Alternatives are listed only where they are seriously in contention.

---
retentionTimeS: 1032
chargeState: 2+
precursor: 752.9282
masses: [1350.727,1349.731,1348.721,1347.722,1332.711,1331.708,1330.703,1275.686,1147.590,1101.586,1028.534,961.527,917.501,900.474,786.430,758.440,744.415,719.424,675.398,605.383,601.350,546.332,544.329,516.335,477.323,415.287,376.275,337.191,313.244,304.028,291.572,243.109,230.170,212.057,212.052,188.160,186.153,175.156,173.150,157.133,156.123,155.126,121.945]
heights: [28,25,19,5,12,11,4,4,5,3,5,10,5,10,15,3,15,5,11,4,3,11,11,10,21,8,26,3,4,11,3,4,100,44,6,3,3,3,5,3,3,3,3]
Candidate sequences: {"K[TMT6plex]GEGGQNQTK[TMT6plex]": "85%", "[TMT6plex]-KGEGGQNQTK[TMT6plex]": "10%"}
Calculated mass: 1503.8411 Da; Error: +0.5 ppm; Cleavages seen: 8 of 9; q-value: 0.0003; Source protein: Ribosome-binding protein 1 (Rrbp1, Q99PL5); Precursor neutral mass: 1503.842 Da; Order not shown by the fragments: G5-Q6
Assignments (best match):
376.275 → y1
477.323 → y2
605.383 → y3
719.424 → y4
961.527 → y7
1147.590 → y9
415.287 → b2
544.329 → b3
601.350 → b4
786.430 → b6
900.474 → b7
1028.534 → b8
516.335 → a3
758.440 → a6
744.415 → p-NH3^2
243.109 → int. GGQ
230.170 → whole tag

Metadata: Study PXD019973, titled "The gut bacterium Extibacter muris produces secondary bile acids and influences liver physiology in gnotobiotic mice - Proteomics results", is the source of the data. Organism: Mus musculus. The sample: material: liver. Protease for the digest: trypsin. These spectra were measured on Q Exactive HF.